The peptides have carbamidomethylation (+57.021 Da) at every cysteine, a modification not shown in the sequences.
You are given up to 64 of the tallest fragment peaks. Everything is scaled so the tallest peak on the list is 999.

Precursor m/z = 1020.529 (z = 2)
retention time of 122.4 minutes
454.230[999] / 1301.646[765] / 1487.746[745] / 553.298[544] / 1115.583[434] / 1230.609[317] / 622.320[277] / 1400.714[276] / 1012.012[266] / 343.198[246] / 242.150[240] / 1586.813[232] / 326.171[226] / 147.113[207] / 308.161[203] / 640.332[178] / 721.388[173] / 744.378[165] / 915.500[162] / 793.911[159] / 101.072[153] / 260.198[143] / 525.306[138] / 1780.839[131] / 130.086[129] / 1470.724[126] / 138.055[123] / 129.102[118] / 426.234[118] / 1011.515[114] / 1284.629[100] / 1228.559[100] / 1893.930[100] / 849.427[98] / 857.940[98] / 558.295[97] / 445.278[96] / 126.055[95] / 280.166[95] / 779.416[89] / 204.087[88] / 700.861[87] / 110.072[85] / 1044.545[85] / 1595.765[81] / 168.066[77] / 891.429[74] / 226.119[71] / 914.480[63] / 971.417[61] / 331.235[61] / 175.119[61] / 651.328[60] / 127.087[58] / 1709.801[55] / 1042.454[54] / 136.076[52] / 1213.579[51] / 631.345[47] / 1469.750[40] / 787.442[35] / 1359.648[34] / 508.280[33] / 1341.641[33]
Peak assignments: 147.113 [y1], 260.198 [y2], 331.235 [y3], 445.278 [y4], 631.345 [y6], 787.442 [y7], 915.500 [y8], 1044.545 [y9], 1115.583 [y10], 558.295 [y10++], 1230.609 [y11], 1301.646 [y12], 651.328 [y12++], 1400.714 [y13], 700.861 [y13++], 1487.746 [y14], 744.378 [y14++], 1586.813 [y15], 793.911 [y15++], 857.940 [y16++], 914.480 [y17++], 326.171 [b3], 454.230 [b4], 553.298 [b5], 640.332 [b6], 1595.765 [b15], 1709.801 [b16], 1780.839 [b17], 1893.930 [b18], 129.102 [y1-H2O], 130.086 [y1-NH3], 1213.579 [y11-NH3], 1284.629 [y12-NH3], 1470.724 [y14-NH3], 849.427 [y16-NH3++], 308.161 [b3-H2O], 622.320 [b6-H2O], 721.388 [b7-H2O], 426.234 [a4], 525.306 [a5], 1011.515 [prec-H2O++], 1012.012 [prec-NH3++], 242.150 [int. LQ], 343.198 [int. TLQ], 101.072 [imm. Q]
Hits:
  [Gln->pyro-Glu]-QTLQVSVADAEQRGENALK (99%)
Mods: cyclisation to pyroglutamate on the N-terminus
Formula: C85H142N26O32
Calculated monoisotopic mass: 2039.0283 Da
Intensity explained: 87%
Species: Homo sapiens

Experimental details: The sample derives from Homo sapiens. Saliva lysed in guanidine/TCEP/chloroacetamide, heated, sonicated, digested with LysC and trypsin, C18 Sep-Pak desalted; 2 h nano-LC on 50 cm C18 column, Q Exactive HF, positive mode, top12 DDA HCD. Experimental condition: material: stimulated saliva; extract: LysC and trypsin digest; method: nano-LC C18 reversed phase, Q Exactive HF, top12 DDA HCD. Acquired with HCD fragmentation.